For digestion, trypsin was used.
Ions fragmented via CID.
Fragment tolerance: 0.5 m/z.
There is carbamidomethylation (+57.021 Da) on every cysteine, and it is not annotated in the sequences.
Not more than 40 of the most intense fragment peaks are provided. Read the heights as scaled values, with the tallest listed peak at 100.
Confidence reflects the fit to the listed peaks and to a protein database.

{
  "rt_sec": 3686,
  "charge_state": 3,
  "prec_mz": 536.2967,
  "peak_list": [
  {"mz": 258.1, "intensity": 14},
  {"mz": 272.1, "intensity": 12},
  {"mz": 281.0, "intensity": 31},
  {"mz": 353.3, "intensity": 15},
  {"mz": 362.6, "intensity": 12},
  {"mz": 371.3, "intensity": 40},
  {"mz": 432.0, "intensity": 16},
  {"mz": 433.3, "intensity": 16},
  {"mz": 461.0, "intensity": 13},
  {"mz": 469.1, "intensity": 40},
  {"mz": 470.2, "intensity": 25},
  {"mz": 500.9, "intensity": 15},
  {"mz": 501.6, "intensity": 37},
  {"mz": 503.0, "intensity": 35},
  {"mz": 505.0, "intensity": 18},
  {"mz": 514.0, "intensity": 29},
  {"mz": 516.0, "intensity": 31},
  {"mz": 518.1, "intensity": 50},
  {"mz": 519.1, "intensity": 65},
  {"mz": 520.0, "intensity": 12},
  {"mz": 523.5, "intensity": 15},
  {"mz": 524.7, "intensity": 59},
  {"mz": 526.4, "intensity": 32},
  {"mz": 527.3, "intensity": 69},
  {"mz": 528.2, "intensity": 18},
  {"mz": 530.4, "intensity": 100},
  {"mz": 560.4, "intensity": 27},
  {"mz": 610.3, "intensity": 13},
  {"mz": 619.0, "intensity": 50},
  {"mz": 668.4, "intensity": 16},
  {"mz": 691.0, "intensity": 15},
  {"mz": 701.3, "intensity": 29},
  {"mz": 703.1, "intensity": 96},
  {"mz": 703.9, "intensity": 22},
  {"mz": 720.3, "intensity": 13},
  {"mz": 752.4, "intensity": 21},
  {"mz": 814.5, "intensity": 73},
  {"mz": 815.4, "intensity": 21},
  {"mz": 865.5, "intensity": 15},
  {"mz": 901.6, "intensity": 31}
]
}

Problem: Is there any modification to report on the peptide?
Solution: No.

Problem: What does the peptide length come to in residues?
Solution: Number of residues: 15.

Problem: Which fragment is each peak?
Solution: y2 at 272.1, y3 at 371.3, y5 at 527.3, b7 at 752.4, b8 at 865.5, b8^2 at 433.3, b12^2 at 619.0, b13^2 at 668.4, y3-H2O at 353.3, b11-H2O^2 at 560.4, prec-H2O^3 at 530.4, y5+i at 528.2

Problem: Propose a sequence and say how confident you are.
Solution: SPPIEEVINTGVVPR
Confidence in the match: strong, 90%
Lower-ranked matches: SPPIEEVIQSGVVPR (very weak, 10%)

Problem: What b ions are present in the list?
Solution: b7, b8, b12 and b13.